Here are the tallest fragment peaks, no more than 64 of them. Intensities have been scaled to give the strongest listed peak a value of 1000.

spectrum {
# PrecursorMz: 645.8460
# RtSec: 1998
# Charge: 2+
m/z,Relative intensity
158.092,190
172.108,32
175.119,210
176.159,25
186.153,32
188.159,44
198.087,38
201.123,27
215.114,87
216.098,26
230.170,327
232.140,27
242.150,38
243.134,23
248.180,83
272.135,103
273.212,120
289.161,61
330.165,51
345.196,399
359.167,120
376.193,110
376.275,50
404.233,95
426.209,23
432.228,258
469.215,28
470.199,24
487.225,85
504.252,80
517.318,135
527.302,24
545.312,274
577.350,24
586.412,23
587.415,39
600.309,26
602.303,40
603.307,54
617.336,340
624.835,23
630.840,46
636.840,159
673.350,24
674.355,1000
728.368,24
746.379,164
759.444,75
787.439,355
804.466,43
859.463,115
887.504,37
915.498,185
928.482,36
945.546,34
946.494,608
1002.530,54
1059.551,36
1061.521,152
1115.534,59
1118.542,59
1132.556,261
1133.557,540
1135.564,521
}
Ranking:
* [TMT6plex]-DSIEIQSGGR (99%)
Elemental formula: C50[13C]4H92N15[15N]O20
Mass error: -0.3 ppm
Bond coverage: 9 of 9
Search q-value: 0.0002
Protein match: Stretchin-Mlck, isoform R (Strn-Mlck, A1ZA73)
Measured neutral mass: 1289.677 Da
Residues the ladder does not order: none
Peak labels: 158.092 = y1-NH3, 175.119 = y1, 198.087 = int QS-H2O, 201.123 = int SI, 215.114 = y2-NH3, 216.098 = int QS, 230.170 = cleaved tag, 232.140 = y2, 242.150 = int IQ, 243.134 = int IE, 272.135 = y3-NH3, 289.161 = y3, 330.165 = int SIE, 345.196 = b1, 359.167 = y4-NH3, 376.193 = y4, 404.233 = a2, 432.228 = b2, 487.225 = y5-NH3, 504.252 = y5, 517.318 = a3, 527.302 = b3-H2O, 545.312 = b3, 600.309 = y6-NH3, 617.336 = y6, 636.840 = precursor-H2O++, 674.355 = b4, 728.368 = y7-H2O, 746.379 = y7, 759.444 = a5, 787.439 = b5, 859.463 = y8, 887.504 = a6, 915.498 = b6, 928.482 = y9-H2O, 946.494 = y9, 1002.530 = b7, 1059.551 = b8

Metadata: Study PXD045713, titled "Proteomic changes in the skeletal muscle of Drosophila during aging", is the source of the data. The sample originates from Drosophila melanogaster. Sample details: run type: fraction series; strain: w1118; material: thorax (skeletal muscle), male; mixed conditions: age 1 week and 8 weeks; fraction: 1. The peptides result from digestion with trypsin. MS/MS on Orbitrap Fusion, fragmentation by HCD.